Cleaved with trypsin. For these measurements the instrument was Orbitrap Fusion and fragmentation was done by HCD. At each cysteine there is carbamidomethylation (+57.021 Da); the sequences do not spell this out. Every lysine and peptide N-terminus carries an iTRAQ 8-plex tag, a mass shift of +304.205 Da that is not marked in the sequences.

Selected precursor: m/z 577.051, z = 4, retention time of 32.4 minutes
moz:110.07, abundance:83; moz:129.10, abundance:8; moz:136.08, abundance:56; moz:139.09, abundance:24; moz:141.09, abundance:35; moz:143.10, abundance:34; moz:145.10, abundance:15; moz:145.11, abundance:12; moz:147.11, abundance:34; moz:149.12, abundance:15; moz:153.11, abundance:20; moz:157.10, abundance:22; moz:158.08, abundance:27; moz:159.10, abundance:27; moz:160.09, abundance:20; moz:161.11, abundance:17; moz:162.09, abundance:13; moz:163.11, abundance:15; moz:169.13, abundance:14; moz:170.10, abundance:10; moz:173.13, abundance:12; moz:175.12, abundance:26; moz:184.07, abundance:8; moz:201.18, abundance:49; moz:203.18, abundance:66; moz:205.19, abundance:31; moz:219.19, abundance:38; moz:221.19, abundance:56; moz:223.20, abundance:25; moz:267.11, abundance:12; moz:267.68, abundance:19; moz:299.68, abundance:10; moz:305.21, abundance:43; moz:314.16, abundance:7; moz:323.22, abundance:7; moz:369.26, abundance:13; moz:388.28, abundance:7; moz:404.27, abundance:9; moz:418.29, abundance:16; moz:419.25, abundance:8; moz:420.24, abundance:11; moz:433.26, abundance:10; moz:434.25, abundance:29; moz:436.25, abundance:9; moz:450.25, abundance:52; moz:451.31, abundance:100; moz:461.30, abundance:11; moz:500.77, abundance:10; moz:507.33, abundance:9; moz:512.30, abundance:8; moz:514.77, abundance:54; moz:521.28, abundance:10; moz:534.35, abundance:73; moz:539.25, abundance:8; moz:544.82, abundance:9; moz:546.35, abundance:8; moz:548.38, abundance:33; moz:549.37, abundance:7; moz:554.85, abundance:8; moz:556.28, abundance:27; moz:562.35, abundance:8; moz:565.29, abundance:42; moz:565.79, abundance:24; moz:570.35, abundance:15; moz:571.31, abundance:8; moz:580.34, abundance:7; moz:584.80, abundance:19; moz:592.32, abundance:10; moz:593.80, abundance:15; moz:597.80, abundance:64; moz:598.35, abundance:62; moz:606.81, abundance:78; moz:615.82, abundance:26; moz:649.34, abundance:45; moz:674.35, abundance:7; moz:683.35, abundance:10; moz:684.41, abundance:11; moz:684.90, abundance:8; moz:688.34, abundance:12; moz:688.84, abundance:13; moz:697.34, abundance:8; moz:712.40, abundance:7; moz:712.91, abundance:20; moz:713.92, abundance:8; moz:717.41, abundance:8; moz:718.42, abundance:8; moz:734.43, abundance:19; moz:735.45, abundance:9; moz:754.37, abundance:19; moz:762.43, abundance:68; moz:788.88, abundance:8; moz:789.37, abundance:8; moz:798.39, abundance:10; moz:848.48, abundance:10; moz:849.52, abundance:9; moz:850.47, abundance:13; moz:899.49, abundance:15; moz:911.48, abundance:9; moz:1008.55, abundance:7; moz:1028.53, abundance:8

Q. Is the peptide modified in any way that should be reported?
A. The answer is yes: oxidation on M14.

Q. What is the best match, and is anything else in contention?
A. {"ESAGIHETTYNSIM(ox)K": 0.99}

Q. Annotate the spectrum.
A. 110.07 is imm. H | 136.08 is imm. Y | 267.68 is y2-CH4SO²⁺ | 299.68 is y2²⁺ | 434.25 is b1 | 450.25 is b6²⁺ | 451.31 is y1 | 514.77 is b7²⁺ | 521.28 is b2 | 534.35 is y2-CH4SO | 556.28 is b8-H2O²⁺ | 565.29 is b8²⁺ | 580.34 is y2-H2O | 592.32 is b3 | 598.35 is y2 | 606.81 is b9-H2O²⁺ | 615.82 is b9²⁺ | 649.34 is b4 | 688.34 is b10-H2O²⁺ | 688.84 is b10-H2O²⁺+i | 697.34 is b10²⁺ | 734.43 is a5 | 754.37 is b11²⁺ | 762.43 is b5 | 788.88 is b12-H2O²⁺ | 789.37 is b12-NH3²⁺ | 899.49 is b6 | 1028.53 is b7

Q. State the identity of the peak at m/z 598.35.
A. m/z 598.35: y2, the last 2 residues (MK), charge 1+.

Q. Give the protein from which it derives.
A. Actin, alpha skeletal muscle (ACTA1, P68137), residues 272 to 286; it is shared, with other genes numbering 18.

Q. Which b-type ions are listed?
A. b1, b2, b3, b4, b5, b6, b7, b8, b9, b10 and b11.